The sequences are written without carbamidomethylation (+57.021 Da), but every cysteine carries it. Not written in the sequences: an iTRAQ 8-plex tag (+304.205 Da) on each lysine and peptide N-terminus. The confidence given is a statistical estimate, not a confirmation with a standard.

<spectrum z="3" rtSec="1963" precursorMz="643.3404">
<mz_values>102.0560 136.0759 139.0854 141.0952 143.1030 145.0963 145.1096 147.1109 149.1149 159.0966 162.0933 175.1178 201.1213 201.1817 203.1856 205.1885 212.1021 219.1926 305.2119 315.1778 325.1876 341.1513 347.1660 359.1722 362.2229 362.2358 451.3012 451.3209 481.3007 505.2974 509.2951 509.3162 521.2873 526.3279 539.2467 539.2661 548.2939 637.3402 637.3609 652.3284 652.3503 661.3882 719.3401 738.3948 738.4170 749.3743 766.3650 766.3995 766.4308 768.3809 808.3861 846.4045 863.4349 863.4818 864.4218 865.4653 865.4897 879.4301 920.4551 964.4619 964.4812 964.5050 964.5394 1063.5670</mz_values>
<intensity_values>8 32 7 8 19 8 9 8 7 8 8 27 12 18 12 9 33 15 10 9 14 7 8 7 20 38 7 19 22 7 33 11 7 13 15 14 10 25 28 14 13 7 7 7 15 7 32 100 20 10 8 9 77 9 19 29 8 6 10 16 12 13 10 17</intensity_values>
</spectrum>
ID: GFQEVVTPNIYNSR
Reliability: 0.99
Not ruled out: nothing close
Chemical formula: C79[13C]7H134N23[15N]O26; From protein: threonine--tRNA ligase (TARS1, A0ABI7Z6J8); Location: 368-381; Neutral mass: 1926.999 Da; Order taken from the database: P8-N9, Y11-S13
Interpreted peaks: 766.3995 -> b4; 863.4349 -> y7; 362.2358 -> b1; 212.1021 -> int(PN); 509.2951 -> b2; 136.0759 -> imm Y; 865.4653 -> b5; 637.3609 -> b3; 175.1178 -> y1; 637.3402 -> parent-H2O 3+; 481.3007 -> a2; 1063.5670 -> y9; 325.1876 -> int(PNI); 539.2661 -> y4; 964.5050 -> parent 2+; 652.3503 -> y5; 964.4812 -> y8; 201.1213 -> int(VT); 964.5394 -> b6; 305.2119 -> intact tag; 846.4045 -> y7-NH3; 102.0560 -> imm E; 749.3743 -> b4-NH3; 359.1722 -> y3-NH3

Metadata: The sample derives from Felis catus. Conditions of this sample: time: 7 days post-infection. The protein sample was treated with trypsin for digestion. Acquisition instrument: TripleTOF 5600.